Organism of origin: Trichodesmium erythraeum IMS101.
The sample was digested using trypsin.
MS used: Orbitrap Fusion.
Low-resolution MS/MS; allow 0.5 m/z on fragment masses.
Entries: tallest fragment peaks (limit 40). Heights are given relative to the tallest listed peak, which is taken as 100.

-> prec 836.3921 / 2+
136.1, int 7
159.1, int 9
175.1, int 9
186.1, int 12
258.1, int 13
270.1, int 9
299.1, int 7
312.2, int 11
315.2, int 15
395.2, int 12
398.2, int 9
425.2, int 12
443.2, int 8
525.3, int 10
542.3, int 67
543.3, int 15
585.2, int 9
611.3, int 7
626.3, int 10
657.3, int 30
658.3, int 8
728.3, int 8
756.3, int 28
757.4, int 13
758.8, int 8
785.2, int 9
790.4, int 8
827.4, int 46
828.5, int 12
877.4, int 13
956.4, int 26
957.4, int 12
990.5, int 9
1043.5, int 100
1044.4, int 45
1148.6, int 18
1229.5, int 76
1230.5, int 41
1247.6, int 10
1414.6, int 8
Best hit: SGLGQWSEAVDFYGR [0.99]
Mods: none
Calculated monoisotopic mass: 1670.7689 Da
Mass error: +0.5 ppm
Explained intensity: 73%
Cleavages seen: 10 of 14
Organism: Trichodesmium erythraeum
Observed mass: 1670.770 Da
Peak identities:
* 136.1 = immonium Y
* 159.1 = immonium W
* 175.1 = y1
* 258.1 = b3
* 315.2 = b4
* 395.2 = y3
* 425.2 = b5-H2O
* 443.2 = b5
* 525.3 = y4-NH3
* 542.3 = y4
* 543.3 = y4 13C
* 611.3 = b6-H2O
* 657.3 = y5
* 658.3 = y5 13C
* 756.3 = y6
* 757.4 = y6 13C
* 956.4 = y8
* 957.4 = y8 13C
* 1043.5 = y9
* 1044.4 = y9 13C
* 1229.5 = y10
* 1230.5 = y10 13C
* 1414.6 = y12